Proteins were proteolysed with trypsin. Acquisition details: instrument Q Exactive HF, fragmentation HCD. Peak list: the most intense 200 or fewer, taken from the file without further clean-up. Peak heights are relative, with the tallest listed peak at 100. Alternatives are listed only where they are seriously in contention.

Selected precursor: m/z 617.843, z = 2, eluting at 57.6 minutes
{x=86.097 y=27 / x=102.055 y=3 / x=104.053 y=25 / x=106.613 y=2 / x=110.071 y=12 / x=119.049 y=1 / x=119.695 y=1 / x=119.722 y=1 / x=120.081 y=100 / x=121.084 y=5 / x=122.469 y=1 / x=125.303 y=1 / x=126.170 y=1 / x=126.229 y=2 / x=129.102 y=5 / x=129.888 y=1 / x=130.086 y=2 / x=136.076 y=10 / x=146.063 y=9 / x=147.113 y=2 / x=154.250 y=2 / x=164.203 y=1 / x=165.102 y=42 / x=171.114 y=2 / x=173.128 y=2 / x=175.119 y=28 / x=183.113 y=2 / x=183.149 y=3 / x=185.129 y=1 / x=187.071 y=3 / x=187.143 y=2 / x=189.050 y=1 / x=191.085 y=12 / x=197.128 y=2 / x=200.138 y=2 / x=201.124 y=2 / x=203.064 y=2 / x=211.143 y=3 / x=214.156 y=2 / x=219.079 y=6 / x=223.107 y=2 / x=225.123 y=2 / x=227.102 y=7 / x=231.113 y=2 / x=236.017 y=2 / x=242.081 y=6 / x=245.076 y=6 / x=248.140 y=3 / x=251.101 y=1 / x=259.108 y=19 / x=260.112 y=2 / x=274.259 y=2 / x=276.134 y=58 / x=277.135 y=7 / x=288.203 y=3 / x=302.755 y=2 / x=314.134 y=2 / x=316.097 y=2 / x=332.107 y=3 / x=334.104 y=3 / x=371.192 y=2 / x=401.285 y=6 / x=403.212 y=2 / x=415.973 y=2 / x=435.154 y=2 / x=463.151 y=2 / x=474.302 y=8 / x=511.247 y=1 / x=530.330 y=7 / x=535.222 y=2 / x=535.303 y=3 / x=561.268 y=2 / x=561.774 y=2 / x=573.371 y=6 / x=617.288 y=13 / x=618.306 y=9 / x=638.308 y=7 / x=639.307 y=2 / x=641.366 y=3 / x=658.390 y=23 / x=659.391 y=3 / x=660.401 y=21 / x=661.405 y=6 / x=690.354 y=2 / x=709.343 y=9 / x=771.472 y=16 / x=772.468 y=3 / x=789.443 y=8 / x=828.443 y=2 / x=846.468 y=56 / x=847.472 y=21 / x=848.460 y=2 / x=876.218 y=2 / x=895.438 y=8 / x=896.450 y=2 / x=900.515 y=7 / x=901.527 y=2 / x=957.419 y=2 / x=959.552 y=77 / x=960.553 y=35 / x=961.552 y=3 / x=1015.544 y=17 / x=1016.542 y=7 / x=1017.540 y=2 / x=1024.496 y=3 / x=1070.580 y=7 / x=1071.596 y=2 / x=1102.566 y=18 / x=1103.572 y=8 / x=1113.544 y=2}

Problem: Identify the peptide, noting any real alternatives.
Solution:
#1 FQLGESVSIVR [almost certain]

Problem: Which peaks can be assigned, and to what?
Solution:
175.119: y1
474.302: y4
573.371: y5
660.401: y6
789.443: y7
846.468: y8
959.552: y9
276.134: b2
1070.580: y10-17
535.303: y10-18(2+)
259.108: b2-17
248.140: a2
171.114: internal LG
173.128: internal SI-28
183.113: internal SI-18
187.071: internal GE
201.124: internal SI
86.097: imm L/I
102.055: imm E
120.081: imm F
121.084: imm F iso1
260.112: b2-17 iso1
277.135: b2 iso1
661.405: y6 iso1
847.472: y8 iso1
960.553: y9 iso1
961.552: y9 iso2